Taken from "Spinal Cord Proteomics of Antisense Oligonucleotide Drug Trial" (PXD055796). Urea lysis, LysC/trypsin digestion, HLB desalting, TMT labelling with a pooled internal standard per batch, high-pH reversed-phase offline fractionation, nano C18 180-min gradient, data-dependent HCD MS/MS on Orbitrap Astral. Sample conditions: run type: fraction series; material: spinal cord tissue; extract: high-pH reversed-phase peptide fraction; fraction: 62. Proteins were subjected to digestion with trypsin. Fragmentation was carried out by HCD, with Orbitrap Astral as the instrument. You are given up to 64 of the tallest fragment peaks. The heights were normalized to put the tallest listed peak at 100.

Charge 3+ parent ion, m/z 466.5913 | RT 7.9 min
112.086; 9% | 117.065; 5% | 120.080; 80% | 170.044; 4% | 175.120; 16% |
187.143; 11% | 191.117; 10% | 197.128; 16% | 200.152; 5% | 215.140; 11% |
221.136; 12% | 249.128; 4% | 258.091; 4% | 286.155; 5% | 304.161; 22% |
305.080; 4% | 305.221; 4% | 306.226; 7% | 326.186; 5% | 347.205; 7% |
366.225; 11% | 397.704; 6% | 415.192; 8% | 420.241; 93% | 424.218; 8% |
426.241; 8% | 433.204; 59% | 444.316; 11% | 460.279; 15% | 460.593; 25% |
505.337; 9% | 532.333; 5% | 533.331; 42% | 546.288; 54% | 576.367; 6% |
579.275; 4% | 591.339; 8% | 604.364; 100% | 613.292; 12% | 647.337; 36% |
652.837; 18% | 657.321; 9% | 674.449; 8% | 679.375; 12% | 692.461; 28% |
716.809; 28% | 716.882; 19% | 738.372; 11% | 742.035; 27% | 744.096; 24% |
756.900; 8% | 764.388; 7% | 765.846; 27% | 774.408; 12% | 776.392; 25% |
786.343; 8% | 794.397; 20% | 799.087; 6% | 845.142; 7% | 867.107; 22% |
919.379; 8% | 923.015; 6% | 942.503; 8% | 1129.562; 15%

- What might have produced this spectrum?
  {"[TMTpro]-DLAFTLEER": "near certain"}

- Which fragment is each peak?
  112.086 Imm-R-NH3
120.080 Imm-F
175.120 y1
187.143 int(TL-CO)
197.128 int(TL-H2O)
215.140 int(TL)
286.155 y2-H2O
304.161 y2
397.704 y6^2+
415.192 y3-H2O
420.241 b1
424.218 y7-H2O^2+
433.204 y3
460.593 prec-H2O^3+
505.337 a2
533.331 b2
546.288 y4
576.367 a3
604.364 b3
647.337 y5
776.392 y6-H2O
794.397 y6

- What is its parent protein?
  NADP-dependent malic enzyme (ME1, P48163), residues 27 to 35.

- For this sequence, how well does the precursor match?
  Theoretical m/z 466.5914; mass error -0.2 ppm.